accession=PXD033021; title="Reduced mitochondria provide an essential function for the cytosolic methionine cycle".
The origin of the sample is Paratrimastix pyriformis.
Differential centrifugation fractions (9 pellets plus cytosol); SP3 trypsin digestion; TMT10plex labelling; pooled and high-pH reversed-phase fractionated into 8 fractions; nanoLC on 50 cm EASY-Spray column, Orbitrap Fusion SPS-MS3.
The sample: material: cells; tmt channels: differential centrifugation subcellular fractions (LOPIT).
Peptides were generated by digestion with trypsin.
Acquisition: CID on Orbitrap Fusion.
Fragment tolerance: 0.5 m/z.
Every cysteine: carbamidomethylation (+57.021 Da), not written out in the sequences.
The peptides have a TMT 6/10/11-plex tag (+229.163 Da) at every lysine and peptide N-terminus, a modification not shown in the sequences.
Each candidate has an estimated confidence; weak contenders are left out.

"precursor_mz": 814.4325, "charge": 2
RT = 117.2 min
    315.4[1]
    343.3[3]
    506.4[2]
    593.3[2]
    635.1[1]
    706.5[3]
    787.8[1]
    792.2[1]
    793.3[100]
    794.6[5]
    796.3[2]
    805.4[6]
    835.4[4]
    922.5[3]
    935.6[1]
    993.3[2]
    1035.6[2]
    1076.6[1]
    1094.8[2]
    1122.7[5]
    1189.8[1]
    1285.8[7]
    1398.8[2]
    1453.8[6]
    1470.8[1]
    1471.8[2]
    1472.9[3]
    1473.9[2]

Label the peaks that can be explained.
793.3 = y7, 1285.8 = y11, 1453.8 = b11, 805.4 = p-H2O++, 1122.7 = y10, 835.4 = b5, 343.3 = b1, 506.4 = b2, 1094.8 = b8, 1189.8 = b9-H2O, 315.4 = a1, 1076.6 = b8-H2O

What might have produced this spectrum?
LYSLESATLMDR [very strong, 99%]

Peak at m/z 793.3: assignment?
The peak at m/z 793.3 is y7: the last 7 residues (SATLMDR), charge 1+.

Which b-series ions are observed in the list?
b1, b2, b5, b8 and b11.

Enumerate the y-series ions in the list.
y7, y10 and y11.

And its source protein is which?
Ran-binding protein 17 (PAPYR_3866, A0ABQ8UNV5), residues 269 to 280.